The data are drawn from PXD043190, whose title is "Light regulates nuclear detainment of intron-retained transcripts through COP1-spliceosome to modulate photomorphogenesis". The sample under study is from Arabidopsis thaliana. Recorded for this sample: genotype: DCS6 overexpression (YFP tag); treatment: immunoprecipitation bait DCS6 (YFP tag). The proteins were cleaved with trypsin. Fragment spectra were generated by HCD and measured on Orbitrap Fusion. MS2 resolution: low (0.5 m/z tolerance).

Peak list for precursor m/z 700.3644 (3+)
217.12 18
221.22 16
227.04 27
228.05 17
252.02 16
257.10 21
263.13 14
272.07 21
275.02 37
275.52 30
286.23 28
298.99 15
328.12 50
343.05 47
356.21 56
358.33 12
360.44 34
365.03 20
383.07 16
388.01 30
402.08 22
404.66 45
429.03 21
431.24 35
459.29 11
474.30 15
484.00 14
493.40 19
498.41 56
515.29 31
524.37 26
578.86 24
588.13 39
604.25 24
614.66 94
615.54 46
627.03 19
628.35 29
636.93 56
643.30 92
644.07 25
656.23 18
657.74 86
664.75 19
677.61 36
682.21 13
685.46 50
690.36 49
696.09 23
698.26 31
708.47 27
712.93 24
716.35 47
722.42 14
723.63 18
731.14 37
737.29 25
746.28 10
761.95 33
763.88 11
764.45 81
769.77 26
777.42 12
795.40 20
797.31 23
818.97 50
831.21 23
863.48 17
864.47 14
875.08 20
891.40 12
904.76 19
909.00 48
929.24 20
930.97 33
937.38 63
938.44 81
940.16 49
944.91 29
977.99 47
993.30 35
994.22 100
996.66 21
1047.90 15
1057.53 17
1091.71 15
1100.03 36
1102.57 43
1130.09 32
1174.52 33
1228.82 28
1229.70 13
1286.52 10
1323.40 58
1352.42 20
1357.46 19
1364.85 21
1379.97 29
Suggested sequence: ILGVDEPFHFLDQEAIQK - 0.99
Mods: none
Molecular formula: C97H147N23O29
Theoretical neutral mass: 2098.0735 Da
Mass error: -1.0 ppm
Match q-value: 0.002
Neutral mass: 2098.071 Da
Peptide ends: one end was not made by the enzyme
Residues whose order the peaks leave open: G3-V4, P7-F8, H9-L11, Q17-K18
Peaks accounted for: 614.66 = y10++, 937.38 = y16++, 498.41 = b5, 716.35 = y6, 588.13 = y5, 275.02 = y2, 993.30 = y17++, 388.01 = y3, 227.04 = b2, 737.29 = y12++, 831.21 = y7, 257.10 = y2-H2O, 383.07 = b4, 459.29 = y4